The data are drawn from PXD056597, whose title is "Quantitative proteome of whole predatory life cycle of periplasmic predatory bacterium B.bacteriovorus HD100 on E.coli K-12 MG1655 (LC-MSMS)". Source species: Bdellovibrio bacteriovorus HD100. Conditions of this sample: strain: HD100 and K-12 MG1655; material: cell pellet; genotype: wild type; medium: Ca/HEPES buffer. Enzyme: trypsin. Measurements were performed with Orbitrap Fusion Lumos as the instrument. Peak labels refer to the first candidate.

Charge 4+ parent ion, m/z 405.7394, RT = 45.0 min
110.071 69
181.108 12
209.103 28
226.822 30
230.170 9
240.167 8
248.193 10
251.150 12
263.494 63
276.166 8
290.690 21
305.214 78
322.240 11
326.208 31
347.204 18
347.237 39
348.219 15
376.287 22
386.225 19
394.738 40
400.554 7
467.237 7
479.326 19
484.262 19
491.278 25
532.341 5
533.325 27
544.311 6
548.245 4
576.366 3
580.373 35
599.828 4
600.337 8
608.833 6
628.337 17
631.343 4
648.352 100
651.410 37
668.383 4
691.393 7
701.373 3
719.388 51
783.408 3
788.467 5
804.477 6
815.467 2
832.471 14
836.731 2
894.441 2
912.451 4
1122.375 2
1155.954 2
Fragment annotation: y2 (580.373) | y2++ (290.690) | y3 (651.410) | y3++ (326.208) | y4 (788.467) | y4++ (394.738) | y4+++ (263.494) | y4-NH3++ (386.225) | b4-NH3 (631.343) | b6-NH3 (815.467) | Imm-H (110.071)
Leading candidate: (tmtpro)-NSAAIAHAEK(tmtpro) - fairly confident, 85%
Backbone bonds with an ion: 3 of 9; Precursor neutral mass: 1618.928 Da